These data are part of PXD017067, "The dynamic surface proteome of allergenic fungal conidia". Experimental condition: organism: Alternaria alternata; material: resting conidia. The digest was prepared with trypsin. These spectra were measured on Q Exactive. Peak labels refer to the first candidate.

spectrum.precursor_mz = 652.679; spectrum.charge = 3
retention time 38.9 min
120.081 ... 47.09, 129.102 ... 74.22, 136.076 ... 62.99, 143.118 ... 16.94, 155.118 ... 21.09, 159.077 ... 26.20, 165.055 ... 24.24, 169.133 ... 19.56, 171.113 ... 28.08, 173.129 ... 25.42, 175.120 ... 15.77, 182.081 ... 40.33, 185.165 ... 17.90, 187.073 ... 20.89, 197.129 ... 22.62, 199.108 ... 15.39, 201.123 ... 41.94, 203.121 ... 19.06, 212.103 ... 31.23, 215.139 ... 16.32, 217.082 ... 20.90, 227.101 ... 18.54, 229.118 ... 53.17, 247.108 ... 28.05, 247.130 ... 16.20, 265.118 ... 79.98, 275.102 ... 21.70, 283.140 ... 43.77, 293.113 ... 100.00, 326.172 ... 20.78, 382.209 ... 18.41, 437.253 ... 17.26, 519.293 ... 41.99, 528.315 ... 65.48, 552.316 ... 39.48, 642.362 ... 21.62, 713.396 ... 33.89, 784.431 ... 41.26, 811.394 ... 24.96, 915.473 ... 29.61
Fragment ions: 528.315 = y5 | 642.362 = y6 +N | 713.396 = y7 +A | 784.431 = y8 +A | 915.473 = y9 +M | 171.113 = b2 +VA | 129.102 = y1-H2O | 811.394 = b9-H2O | 143.118 = a2
Best hit: VAAQTAAESIVMAANPNAVK (confidence 90%)
Modified residues: none; Formula: C83H142N24O28S; Monoisotopic mass: 1955.0146 Da; Share of listed intensity explained: 25%; Bond coverage: 6 of 19; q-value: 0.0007; Precursor neutral mass: 1955.015 Da; Order taken from the database: V1-A2, A3-V11, P16-K20